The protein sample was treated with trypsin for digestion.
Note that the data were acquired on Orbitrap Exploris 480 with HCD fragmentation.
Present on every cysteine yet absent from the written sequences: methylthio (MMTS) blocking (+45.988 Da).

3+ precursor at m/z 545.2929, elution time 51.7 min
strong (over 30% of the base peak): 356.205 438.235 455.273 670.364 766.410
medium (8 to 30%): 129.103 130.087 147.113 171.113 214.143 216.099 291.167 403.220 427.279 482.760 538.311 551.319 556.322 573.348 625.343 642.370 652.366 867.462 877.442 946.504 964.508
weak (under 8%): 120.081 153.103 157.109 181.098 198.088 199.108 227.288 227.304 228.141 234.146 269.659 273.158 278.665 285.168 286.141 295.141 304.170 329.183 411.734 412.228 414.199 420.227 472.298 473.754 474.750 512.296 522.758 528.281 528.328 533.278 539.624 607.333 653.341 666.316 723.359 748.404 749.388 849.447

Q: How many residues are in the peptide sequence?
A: Residue count: 15.

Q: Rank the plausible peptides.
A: RQAVTNPTNTIFGSK
Estimated confidence: 99%

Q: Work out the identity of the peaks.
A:
  147.113 y1 +K
  234.146 y2 +S
  291.167 y3 +G
  438.235 y4 +F
  551.319 y5 +I
  652.366 y6 +T
  766.410 y7 +N
  867.462 y8 +T
  964.508 y9 +P
  482.760 y9++
  285.168 b2 +RQ
  356.205 b3 +A
  455.273 b4 +V
  228.141 b4++
  556.322 b5 +T
  278.665 b5++
  670.364 b6 +N
  129.103 y1-H2O
  130.087 y1-NH3
  273.158 y3-H2O
  420.227 y4-H2O
  748.404 y7-H2O
  749.388 y7-NH3
  849.447 y8-H2O
  946.504 y9-H2O
  473.754 y9-H2O++
  538.311 b5-H2O
  269.659 b5-H2O++
  653.341 b6-NH3
  533.278 b10-H2O++
  427.279 a4
  528.328 a5
  642.370 a6
  539.624 precursor-NH3+++
  171.113 int(AV)
  181.098 int(PT-H2O)
  198.088 int(TN-H2O)
  199.108 int(PT)
  216.099 int(TN)
  329.183 int(NTI)
  414.199 int(TNPT)
  120.081 imm. F

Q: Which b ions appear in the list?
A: b2, b3, b4, b5 and b6.

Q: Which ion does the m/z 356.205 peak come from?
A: Ion b3 is the peak at m/z 356.205: the first 3 residues (RQA), charge 1+.

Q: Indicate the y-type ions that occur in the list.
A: y1, y2, y3, y4, y5, y6, y7, y8 and y9.